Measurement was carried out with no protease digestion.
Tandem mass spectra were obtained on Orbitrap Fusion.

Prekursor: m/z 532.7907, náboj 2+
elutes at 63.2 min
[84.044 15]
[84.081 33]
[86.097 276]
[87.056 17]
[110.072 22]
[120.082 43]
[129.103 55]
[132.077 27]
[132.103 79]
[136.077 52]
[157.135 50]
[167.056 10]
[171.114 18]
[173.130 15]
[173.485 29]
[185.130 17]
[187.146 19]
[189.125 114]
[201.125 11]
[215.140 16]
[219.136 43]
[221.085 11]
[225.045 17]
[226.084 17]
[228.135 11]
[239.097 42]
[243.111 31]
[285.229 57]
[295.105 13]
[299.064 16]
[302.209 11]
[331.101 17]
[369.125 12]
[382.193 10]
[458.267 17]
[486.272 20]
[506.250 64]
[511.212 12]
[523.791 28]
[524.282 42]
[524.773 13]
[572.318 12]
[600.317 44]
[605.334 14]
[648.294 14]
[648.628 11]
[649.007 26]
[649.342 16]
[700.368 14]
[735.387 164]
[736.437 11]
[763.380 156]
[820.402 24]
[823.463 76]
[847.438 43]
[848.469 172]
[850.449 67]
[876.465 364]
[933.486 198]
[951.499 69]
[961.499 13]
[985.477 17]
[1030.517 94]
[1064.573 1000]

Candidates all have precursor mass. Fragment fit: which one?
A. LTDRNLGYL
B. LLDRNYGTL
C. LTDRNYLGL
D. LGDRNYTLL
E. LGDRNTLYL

C fits best. A count of matched b and y ions gives 7 for A, 3 for B, 12 for C, 5 for D and 4 for E.

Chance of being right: 0.99
Explained peaks: b7 (876.47), L/I immonium (86.10), b8 (933.49), a7 (848.47), a6 (735.39), b6 (763.38), y2 (189.13), y1 (132.10), y8 (951.50), y7 (850.45), Y immonium (136.08), b5 (600.32), precursor-17^2+ (524.28), precursor-18^2+ (523.79), b4 (486.27), a2 (187.15), y2-18 (171.11), N immonium (87.06), b2 (215.14), a5 (572.32), y3 (302.21), b6^2+ (382.19)